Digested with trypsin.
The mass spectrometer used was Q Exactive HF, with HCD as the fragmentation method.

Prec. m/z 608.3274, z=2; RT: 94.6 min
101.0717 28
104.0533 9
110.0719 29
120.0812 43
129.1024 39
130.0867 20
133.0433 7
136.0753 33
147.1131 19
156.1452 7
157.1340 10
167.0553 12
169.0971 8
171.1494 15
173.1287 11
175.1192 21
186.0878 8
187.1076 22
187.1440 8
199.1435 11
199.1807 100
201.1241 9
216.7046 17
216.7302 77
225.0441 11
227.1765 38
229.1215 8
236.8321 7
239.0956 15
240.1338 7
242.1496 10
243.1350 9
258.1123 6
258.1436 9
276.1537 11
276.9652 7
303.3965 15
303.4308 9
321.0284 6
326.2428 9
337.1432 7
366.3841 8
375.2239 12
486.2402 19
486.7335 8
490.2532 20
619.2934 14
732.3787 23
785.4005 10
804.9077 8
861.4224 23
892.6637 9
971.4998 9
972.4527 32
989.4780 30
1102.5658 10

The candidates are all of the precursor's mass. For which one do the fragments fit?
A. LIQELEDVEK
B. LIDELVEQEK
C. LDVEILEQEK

A: LIQELEDVEK. b and y ions that find a matching peak: 10 for A, 5 for B and 4 for C.

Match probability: 99%
Fragment ions:
101.0717: imm Q
129.1024: y1-H2O
130.0867: y1-NH3
147.1131: y1
199.1807: a2
227.1765: b2
258.1436: y2-H2O
276.1537: y2
375.2239: y3
486.2402: y8-H2O++
486.7335: y8-NH3++
490.2532: y4
619.2934: y5
732.3787: y6
861.4224: y7
972.4527: y8-NH3
989.4780: y8
1102.5658: y9